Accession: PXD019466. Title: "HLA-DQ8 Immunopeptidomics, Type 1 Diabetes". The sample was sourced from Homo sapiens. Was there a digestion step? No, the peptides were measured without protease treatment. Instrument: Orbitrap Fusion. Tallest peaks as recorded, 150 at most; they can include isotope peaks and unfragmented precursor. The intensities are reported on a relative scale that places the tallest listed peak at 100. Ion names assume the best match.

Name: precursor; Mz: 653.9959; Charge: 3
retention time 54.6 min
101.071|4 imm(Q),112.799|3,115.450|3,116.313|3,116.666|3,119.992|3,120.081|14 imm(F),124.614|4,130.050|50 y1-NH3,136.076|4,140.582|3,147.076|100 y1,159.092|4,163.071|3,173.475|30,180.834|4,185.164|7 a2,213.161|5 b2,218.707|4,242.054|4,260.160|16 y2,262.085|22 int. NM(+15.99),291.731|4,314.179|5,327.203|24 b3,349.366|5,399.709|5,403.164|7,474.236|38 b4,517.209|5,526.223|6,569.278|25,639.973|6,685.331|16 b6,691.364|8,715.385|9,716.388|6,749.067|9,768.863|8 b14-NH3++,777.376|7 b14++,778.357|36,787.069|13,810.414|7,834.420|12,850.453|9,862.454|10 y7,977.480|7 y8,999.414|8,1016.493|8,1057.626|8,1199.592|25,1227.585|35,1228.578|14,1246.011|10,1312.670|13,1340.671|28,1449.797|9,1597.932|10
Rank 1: VLNM(+15.99)PNLNADQRNGFIQ (0.99)
Modified residues: oxidation on M4
Molecular formula: C83H134N26O27S
Theoretical neutral mass: 1958.9632 Da
Error: +1.3 ppm
Intensity explained: 44%
Bonds covered: 9 of 16
Protein match: Immunoglobulin G-binding protein A (spa, P38507)
Organism: Staphylococcus aureus
Precursor neutral mass: 1958.966 Da
Order not fixed by the main ion series: V1-L2, P5-N6, L7-A9, Q11-G14